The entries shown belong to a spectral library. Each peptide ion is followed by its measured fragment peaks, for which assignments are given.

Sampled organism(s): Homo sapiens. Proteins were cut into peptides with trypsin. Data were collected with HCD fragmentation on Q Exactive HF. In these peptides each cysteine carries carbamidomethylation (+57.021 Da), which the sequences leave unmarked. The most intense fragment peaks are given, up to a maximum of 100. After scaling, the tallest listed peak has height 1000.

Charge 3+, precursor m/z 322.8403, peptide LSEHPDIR
productMz: 69.071; I: 12
productMz: 70.066; I: 89; label: Imm-P
productMz: 72.081; I: 94
productMz: 74.061; I: 20
productMz: 84.045; I: 27; label: Imm-E-H2O
productMz: 84.081; I: 55
productMz: 86.097; I: 1000; label: Imm-L/I
productMz: 102.055; I: 17; label: Imm-E
productMz: 110.072; I: 251; label: Imm-H
productMz: 112.087; I: 15; label: Imm-R-NH3
productMz: 116.071; I: 11
productMz: 120.081; I: 42
productMz: 122.084; I: 26
productMz: 123.092; I: 10
productMz: 129.102; I: 60
productMz: 130.086; I: 17
productMz: 131.081; I: 11
productMz: 131.118; I: 10
productMz: 136.076; I: 19
productMz: 138.066; I: 11
productMz: 139.086; I: 18
productMz: 143.118; I: 64
productMz: 147.113; I: 43
productMz: 157.133; I: 36
productMz: 158.093; I: 28; label: y1-NH3
productMz: 159.092; I: 13
productMz: 171.059; I: 17
productMz: 171.113; I: 21
productMz: 173.129; I: 20; label: a2
productMz: 175.119; I: 105; label: y1
productMz: 183.113; I: 134; label: b2-H2O
productMz: 185.128; I: 14
productMz: 185.165; I: 11
productMz: 187.035; I: 15
productMz: 187.144; I: 25
productMz: 189.087; I: 42; label: int. SE-CO
productMz: 200.140; I: 12
productMz: 201.123; I: 85; label: b2
productMz: 204.039; I: 42
productMz: 205.047; I: 151
productMz: 205.455; I: 11
productMz: 211.108; I: 21
productMz: 215.115; I: 11
productMz: 215.139; I: 17
productMz: 217.081; I: 19; label: int. SE
productMz: 218.150; I: 28
productMz: 221.103; I: 20
productMz: 228.132; I: 12
productMz: 232.141; I: 132
productMz: 234.144; I: 13
productMz: 249.098; I: 29; label: int. EH-H2O
productMz: 250.646; I: 31; label: y4^2
productMz: 266.160; I: 21
productMz: 267.109; I: 30; label: int. EH
productMz: 288.203; I: 355; label: y2
productMz: 295.104; I: 12
productMz: 298.176; I: 11
productMz: 305.045; I: 35
productMz: 305.163; I: 22
productMz: 310.170; I: 11; label: y5-H2O^2
productMz: 318.120; I: 20
productMz: 319.174; I: 107; label: y5^2
productMz: 332.134; I: 11
productMz: 336.131; I: 55; label: int. SEH-H2O
productMz: 345.224; I: 78
productMz: 350.147; I: 27; label: int. HPD
productMz: 354.141; I: 87; label: int. SEH
productMz: 359.202; I: 10
productMz: 374.688; I: 18; label: y6-H2O^2
productMz: 399.232; I: 10
productMz: 402.246; I: 20
productMz: 403.232; I: 32; label: y3
productMz: 416.262; I: 186
productMz: 417.258; I: 36
productMz: 427.211; I: 75; label: y7^2
productMz: 432.289; I: 30
productMz: 472.290; I: 17
productMz: 473.290; I: 62
productMz: 500.284; I: 255; label: y4
productMz: 530.307; I: 23
productMz: 531.314; I: 51
productMz: 532.279; I: 21
productMz: 532.292; I: 20
productMz: 533.329; I: 50
productMz: 566.220; I: 44
productMz: 637.341; I: 44; label: y5
Estimated probability: 0.99

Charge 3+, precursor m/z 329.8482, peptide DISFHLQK
productMz: 69.071; I: 50
productMz: 70.030; I: 22
productMz: 70.066; I: 247
productMz: 72.081; I: 425
productMz: 74.061; I: 95; label: y1^2
productMz: 84.045; I: 83; label: Imm-Q-NH3
productMz: 84.081; I: 321; label: Imm-K-NH3
productMz: 86.097; I: 1000; label: Imm-L/I
productMz: 87.056; I: 47
productMz: 88.040; I: 121; label: a1
productMz: 98.985; I: 251
productMz: 101.071; I: 119; label: Imm-Q
productMz: 102.055; I: 30
productMz: 106.032; I: 57
productMz: 110.072; I: 192; label: Imm-H
productMz: 112.087; I: 31
productMz: 115.087; I: 24
productMz: 120.081; I: 349; label: Imm-F
productMz: 127.087; I: 25
productMz: 129.066; I: 21
productMz: 129.102; I: 362; label: y1-H2O
productMz: 130.086; I: 139; label: y1-NH3
productMz: 132.081; I: 38
productMz: 136.076; I: 62
productMz: 141.102; I: 109
productMz: 143.118; I: 99
productMz: 147.113; I: 186; label: y1
productMz: 155.082; I: 36
productMz: 155.118; I: 33
productMz: 156.102; I: 87
productMz: 158.093; I: 52
productMz: 166.087; I: 26
productMz: 171.113; I: 41
productMz: 172.107; I: 27
productMz: 173.129; I: 161
productMz: 174.992; I: 79
productMz: 175.119; I: 511
productMz: 176.989; I: 32
productMz: 182.093; I: 27
productMz: 183.113; I: 78
productMz: 184.097; I: 31
productMz: 187.144; I: 23
productMz: 196.145; I: 46
productMz: 197.129; I: 29
productMz: 200.139; I: 22
productMz: 201.123; I: 829; label: a2
productMz: 204.135; I: 25
productMz: 207.113; I: 353
productMz: 215.114; I: 35
productMz: 216.098; I: 37
productMz: 223.156; I: 40
productMz: 228.135; I: 20
productMz: 229.118; I: 30; label: b2
productMz: 233.165; I: 30
productMz: 235.107; I: 40
productMz: 240.134; I: 39
productMz: 242.150; I: 43
productMz: 244.166; I: 26
productMz: 251.151; I: 110
productMz: 257.163; I: 35; label: y2-H2O
productMz: 258.144; I: 66; label: y2-NH3
productMz: 260.197; I: 38
productMz: 261.156; I: 41
productMz: 263.161; I: 159; label: y4^2
productMz: 269.162; I: 21
productMz: 272.172; I: 24
productMz: 275.172; I: 59; label: y2
productMz: 285.118; I: 38
productMz: 288.205; I: 28
productMz: 293.172; I: 30
productMz: 294.833; I: 32
productMz: 311.181; I: 71
productMz: 312.165; I: 176
productMz: 318.169; I: 20
productMz: 326.208; I: 23
productMz: 336.695; I: 93; label: y5^2
productMz: 346.977; I: 49
productMz: 354.157; I: 57; label: int. SFH-H2O
productMz: 361.199; I: 44
productMz: 372.167; I: 124; label: int. SFH
productMz: 374.240; I: 38
productMz: 375.237; I: 23
productMz: 379.209; I: 24; label: int. HLQ
productMz: 380.212; I: 189; label: y6^2
productMz: 385.205; I: 32
productMz: 387.274; I: 46
productMz: 388.256; I: 89; label: y3
productMz: 392.752; I: 32
productMz: 397.220; I: 20
productMz: 398.202; I: 32
productMz: 435.272; I: 44
productMz: 456.321; I: 25
productMz: 485.255; I: 43; label: int. ISFH
productMz: 487.326; I: 28
productMz: 488.318; I: 30
productMz: 511.292; I: 26
productMz: 525.315; I: 162; label: y4
productMz: 544.348; I: 92
productMz: 569.403; I: 35
productMz: 683.448; I: 28
Estimated probability: 0.99

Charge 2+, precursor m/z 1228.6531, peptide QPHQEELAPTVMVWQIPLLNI
productMz: 175.119; I: 83
productMz: 183.149; I: 161; label: int. IP-CO
productMz: 201.123; I: 44; label: int. TV
productMz: 211.144; I: 302; label: int. IP
productMz: 228.134; I: 95; label: y2-H2O
productMz: 246.145; I: 52; label: y2
productMz: 272.170; I: 48
productMz: 315.145; I: 160; label: int. WQ
productMz: 324.229; I: 241; label: int. IPL
productMz: 359.230; I: 89; label: y3
productMz: 414.212; I: 69; label: int. VWQ
productMz: 428.226; I: 43
productMz: 429.219; I: 51; label: int. PTVM
productMz: 438.272; I: 178; label: int. PLLN
productMz: 439.256; I: 170
productMz: 516.248; I: 81
productMz: 528.285; I: 54; label: int. PTVMV
productMz: 545.253; I: 53; label: int. MVWQ
productMz: 551.359; I: 64
productMz: 552.343; I: 103; label: y5-NH3
productMz: 557.266; I: 58; label: b10-H2O^2
productMz: 569.367; I: 1000; label: y5
productMz: 598.294; I: 52
productMz: 603.252; I: 44; label: b5-NH3
productMz: 606.805; I: 177; label: b11-H2O^2
productMz: 615.810; I: 124; label: b11^2
productMz: 637.289; I: 46
productMz: 672.326; I: 65; label: b12-H2O^2
productMz: 681.329; I: 192; label: b12^2
productMz: 682.454; I: 122; label: y6
productMz: 708.328; I: 112
productMz: 714.393; I: 50
productMz: 722.357; I: 65; label: b13-NH3^2
productMz: 730.864; I: 126; label: b13^2
productMz: 732.290; I: 106; label: b6-NH3
productMz: 805.384; I: 68
productMz: 815.389; I: 55; label: b14-NH3^2
productMz: 823.901; I: 53; label: b14^2
productMz: 824.409; I: 74; label: b14^2 13C
productMz: 842.427; I: 93
productMz: 845.385; I: 180; label: b7-NH3
productMz: 846.378; I: 76
productMz: 862.404; I: 85; label: b7
productMz: 879.431; I: 61; label: b15-NH3^2
productMz: 888.420; I: 74
productMz: 915.433; I: 91; label: b8-H2O
productMz: 916.417; I: 402; label: b8-NH3
productMz: 933.445; I: 284; label: b8
productMz: 935.463; I: 56; label: b16-H2O^2
productMz: 935.960; I: 81; label: b16-NH3^2
productMz: 955.515; I: 84
productMz: 956.491; I: 47
productMz: 1026.535; I: 45
productMz: 1082.117; I: 96
productMz: 1082.592; I: 51
productMz: 1114.537; I: 53; label: b10-NH3
productMz: 1136.548; I: 57
productMz: 1139.599; I: 46
productMz: 1184.590; I: 45
productMz: 1185.644; I: 62
productMz: 1197.698; I: 58
productMz: 1210.615; I: 57
productMz: 1212.596; I: 77; label: b11-H2O
productMz: 1213.587; I: 96; label: b11-NH3
productMz: 1219.590; I: 48
productMz: 1235.606; I: 80
productMz: 1318.730; I: 57
productMz: 1319.203; I: 58
productMz: 1343.656; I: 61; label: b12-H2O
productMz: 1344.627; I: 102; label: b12-NH3
productMz: 1361.657; I: 99; label: b12
productMz: 1362.644; I: 90
productMz: 1439.722; I: 43
productMz: 1442.728; I: 77; label: b13-H2O
productMz: 1443.701; I: 195; label: b13-NH3
productMz: 1444.680; I: 108
productMz: 1451.796; I: 86
productMz: 1452.247; I: 57
productMz: 1460.729; I: 174; label: b13
productMz: 1464.769; I: 45
productMz: 1473.302; I: 158
productMz: 1473.796; I: 558
productMz: 1523.338; I: 46
productMz: 1523.815; I: 43
productMz: 1549.762; I: 92
productMz: 1573.841; I: 67
productMz: 1629.777; I: 68; label: b14-NH3
productMz: 1646.797; I: 82; label: b14
productMz: 1662.838; I: 96
productMz: 1663.833; I: 114
productMz: 1756.844; I: 48; label: b15-H2O
productMz: 1757.852; I: 165; label: b15-NH3
productMz: 1774.881; I: 105; label: b15
productMz: 1775.852; I: 87
productMz: 1842.922; I: 45
productMz: 1869.972; I: 88
productMz: 1870.927; I: 198; label: b16-NH3
productMz: 1871.907; I: 169
productMz: 1887.967; I: 230; label: b16
productMz: 1888.943; I: 247
Estimated probability: 0.99